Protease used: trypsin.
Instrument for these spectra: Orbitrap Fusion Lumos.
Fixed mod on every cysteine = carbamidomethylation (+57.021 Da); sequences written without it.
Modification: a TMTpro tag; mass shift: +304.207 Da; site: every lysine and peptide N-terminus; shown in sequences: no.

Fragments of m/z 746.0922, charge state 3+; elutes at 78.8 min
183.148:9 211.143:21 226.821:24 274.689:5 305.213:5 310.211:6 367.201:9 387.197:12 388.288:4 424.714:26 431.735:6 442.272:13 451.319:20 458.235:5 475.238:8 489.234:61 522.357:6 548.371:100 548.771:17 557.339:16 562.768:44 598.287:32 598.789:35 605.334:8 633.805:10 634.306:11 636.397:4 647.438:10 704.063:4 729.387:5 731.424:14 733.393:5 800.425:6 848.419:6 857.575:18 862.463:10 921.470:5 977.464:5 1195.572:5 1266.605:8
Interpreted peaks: {"548.371": "y2", "489.234": "b5 2+", "562.768": "b6 2+", "598.789": "b7 2+ M+1", "598.287": "b7 2+", "424.714": "b4 2+", "211.143": "internal-IP", "451.319": "y1", "857.575": "y5", "442.272": "b1", "634.306": "b8 2+ M+1", "633.805": "b8 2+", "647.438": "y3", "367.201": "b3 2+", "183.148": "internal-IP-CO", "605.334": "b2", "1266.605": "b8", "310.211": "internal-PLV", "848.419": "b4", "274.689": "y2 2+", "305.213": "intact tag", "733.393": "b3", "977.464": "b5", "1195.572": "b7"}
Interpretation: HYQDEFAAIPLVPK 0.99
Chemical formula: C93[13C]14H164N20[15N]4O27 | Precursor mass error: -0.1 ppm | Explained intensity: 77% | Bonds covered: 12 of 13 | Precursor neutral mass: 2235.255 Da | Order not fixed by the main ion series: P10-L11